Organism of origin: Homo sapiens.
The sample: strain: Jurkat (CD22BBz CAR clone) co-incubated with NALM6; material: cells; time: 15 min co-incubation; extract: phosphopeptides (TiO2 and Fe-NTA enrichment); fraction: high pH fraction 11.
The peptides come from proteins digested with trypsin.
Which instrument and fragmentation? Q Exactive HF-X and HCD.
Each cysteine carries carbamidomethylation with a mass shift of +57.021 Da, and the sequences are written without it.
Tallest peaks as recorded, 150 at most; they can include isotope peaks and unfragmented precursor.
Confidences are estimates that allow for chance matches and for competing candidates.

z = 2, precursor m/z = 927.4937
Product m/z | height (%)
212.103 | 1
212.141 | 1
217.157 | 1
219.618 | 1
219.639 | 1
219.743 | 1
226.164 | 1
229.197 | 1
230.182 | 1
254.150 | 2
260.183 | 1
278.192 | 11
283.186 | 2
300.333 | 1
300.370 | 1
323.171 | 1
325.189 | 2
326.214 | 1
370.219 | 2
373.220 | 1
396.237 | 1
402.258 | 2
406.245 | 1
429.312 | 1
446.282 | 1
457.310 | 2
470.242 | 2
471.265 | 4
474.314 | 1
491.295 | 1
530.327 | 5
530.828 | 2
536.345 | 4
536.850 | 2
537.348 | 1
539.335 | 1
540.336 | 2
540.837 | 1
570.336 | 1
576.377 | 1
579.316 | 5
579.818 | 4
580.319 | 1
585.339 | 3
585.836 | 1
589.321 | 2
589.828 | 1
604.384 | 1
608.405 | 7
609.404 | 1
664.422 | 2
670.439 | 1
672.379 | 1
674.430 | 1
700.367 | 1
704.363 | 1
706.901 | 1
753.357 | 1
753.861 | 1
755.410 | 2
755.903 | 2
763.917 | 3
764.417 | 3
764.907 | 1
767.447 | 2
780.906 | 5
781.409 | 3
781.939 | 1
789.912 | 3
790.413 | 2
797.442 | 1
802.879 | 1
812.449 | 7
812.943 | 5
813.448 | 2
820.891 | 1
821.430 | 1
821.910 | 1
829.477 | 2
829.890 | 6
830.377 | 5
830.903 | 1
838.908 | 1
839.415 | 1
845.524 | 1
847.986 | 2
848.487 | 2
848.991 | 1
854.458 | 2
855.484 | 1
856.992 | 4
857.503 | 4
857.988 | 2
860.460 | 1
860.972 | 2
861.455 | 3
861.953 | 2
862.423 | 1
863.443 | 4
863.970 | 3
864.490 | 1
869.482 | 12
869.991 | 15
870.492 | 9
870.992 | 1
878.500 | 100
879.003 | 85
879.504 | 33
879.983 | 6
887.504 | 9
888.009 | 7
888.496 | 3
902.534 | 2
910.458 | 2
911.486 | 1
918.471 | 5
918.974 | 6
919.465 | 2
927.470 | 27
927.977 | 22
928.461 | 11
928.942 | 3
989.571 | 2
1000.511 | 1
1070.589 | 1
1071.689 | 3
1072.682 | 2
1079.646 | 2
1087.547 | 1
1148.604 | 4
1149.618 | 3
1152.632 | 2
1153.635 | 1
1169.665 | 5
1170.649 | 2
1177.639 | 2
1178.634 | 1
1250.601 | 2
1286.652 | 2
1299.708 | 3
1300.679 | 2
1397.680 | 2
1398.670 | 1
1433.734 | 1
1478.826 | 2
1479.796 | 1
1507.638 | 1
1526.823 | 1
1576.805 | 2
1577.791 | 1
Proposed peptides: {"K[+4.0251]PNIFYSGPAS[+79.9663]PAR[+6.0201]PR[+6.0201]": "99%"}
Molecular formula: C68[13C]12H121[2H]4N24O24P
Precursor error: +2.1 ppm
Matched intensity: 49%
Bond coverage: 8 of 15
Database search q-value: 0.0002
From protein: ATPase family AAA domain-containing protein 2 (ATAD2, Q6PL18)
Species: Homo sapiens
Observed mass: 1852.973 Da
Peaks accounted for:
m/z 212.103: internal PN
m/z 230.182: b2
m/z 260.183: y2-H2O
m/z 278.192: y2
m/z 325.189: internal PNI
m/z 326.214: b3-H2O
m/z 429.312: a4
m/z 457.310: b4
m/z 604.384: b5
m/z 608.405: y5
m/z 609.404: y5 M+1
m/z 706.901: y13-H3PO4^2+
m/z 763.917: y14-H3PO4^2+
m/z 764.417: y14-H3PO4^2+ M+1
m/z 767.447: b6
m/z 812.449: y15-H3PO4^2+
m/z 845.524: y8-H3PO4
m/z 854.458: b7
m/z 878.500: precursor-H3PO4^2+
m/z 879.003: precursor-H3PO4^2+ M+1
m/z 879.504: precursor-H3PO4^2+ M+2
m/z 902.534: y9-H3PO4
m/z 911.486: b8
m/z 918.471: precursor-H2O^2+
m/z 918.974: precursor-H2O^2+ M+1
m/z 989.571: y10-H3PO4
m/z 1000.511: y9
m/z 1087.547: y10
m/z 1148.604: b11-H3PO4
m/z 1152.632: y11-H3PO4
m/z 1153.635: y11-H3PO4 M+1
m/z 1250.601: y11
m/z 1299.708: y12-H3PO4
m/z 1397.680: y12
m/z 1478.826: b14-H3PO4
m/z 1526.823: y14-H3PO4
m/z 1576.805: b14